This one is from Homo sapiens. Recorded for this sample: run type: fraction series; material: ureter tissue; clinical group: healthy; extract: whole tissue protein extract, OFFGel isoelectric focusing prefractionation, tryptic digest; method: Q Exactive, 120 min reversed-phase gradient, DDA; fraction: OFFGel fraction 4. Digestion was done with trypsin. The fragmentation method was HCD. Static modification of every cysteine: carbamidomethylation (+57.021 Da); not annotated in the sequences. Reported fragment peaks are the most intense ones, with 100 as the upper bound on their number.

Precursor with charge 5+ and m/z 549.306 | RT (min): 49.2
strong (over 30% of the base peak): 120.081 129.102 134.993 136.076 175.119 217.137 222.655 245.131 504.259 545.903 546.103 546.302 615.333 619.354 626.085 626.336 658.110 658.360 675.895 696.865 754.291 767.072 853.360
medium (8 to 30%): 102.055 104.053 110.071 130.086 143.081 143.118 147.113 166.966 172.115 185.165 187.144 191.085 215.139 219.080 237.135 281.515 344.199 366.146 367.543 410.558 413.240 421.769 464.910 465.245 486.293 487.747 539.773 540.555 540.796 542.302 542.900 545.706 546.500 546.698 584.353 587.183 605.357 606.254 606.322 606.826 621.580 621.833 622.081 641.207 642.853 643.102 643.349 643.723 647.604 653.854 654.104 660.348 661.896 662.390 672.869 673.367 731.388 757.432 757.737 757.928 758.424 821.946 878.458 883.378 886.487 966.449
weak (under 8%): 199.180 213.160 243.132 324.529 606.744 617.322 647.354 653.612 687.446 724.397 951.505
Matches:
1. LKGREPTRVAELYEEELRELRR	highly likely
Mods: none | Formula: C118H200N38O37 | Calculated mass: 2741.4937 Da | Intensity explained: 44% | Cleavages seen: 9 of 21 | Protein match: Desmin (DES, P17661) | Taxon: Homo sapiens
Peak assignments: 175.119 y1, 222.655 y3++, 421.769 y6++, 281.515 y6+++, 486.293 y7++, 324.529 y7+++, 367.543 y8+++, 615.333 y9++, 410.558 y9+++, 696.865 y10++, 464.910 y10+++, 584.353 b5, 619.354 b11++, 413.240 b11+++, 675.895 b12++, 757.432 b13++, 821.946 b14++, 767.072 b19+++, 542.302 y8-NH3++, 606.322 y9-H2O++, 606.826 y9-NH3++, 545.706 parent-H2O^5, 545.903 parent-NH3^5, 102.055 imm E, 136.076 imm Y, 465.245 y10+++ isotope, 546.103 parent-NH3^5 isotope, 546.302 parent-NH3^5 2nd isotope, 546.500 parent-NH3^5 3rd isotope, 757.928 b13++ isotope, 758.424 b13++ 2nd isotope